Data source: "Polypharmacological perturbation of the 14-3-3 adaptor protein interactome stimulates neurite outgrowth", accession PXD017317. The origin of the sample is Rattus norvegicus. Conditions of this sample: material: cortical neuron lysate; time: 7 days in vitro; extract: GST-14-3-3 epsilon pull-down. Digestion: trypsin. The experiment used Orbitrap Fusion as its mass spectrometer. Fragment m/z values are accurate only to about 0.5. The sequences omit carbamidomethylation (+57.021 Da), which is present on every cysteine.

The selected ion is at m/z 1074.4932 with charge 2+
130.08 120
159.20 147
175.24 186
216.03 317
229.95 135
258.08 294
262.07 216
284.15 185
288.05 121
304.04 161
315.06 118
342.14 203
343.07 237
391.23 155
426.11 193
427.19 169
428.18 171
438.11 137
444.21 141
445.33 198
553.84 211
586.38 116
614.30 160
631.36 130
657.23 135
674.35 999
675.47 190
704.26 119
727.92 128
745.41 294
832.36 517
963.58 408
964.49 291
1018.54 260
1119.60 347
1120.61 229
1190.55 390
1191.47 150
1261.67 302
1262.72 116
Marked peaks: 175.24: y1; 262.07: y2; 391.23: y3; 674.35: y6; 745.41: y7; 832.36: y8; 1018.54: y9; 1119.60: y10; 1190.55: y11; 1261.67: y12; 631.36: y12^2+; 216.03: b2; 586.38: b6; 657.23: y6-NH3; 342.14: b4-H2O; 343.07: b4-NH3; 445.33: a5; 159.20: Imm-W; 675.47: y6 iso1; 1120.61: y10 iso1; 1191.47: y11 iso1; 1262.72: y12 iso1
Candidates, best first:
1. SQSGILDGEAATWSAPGEESR | almost certain
Elemental formula: C89H138N26O36
Mass error: -2.3 ppm
Matched intensity: 64%
Taxon: Rattus norvegicus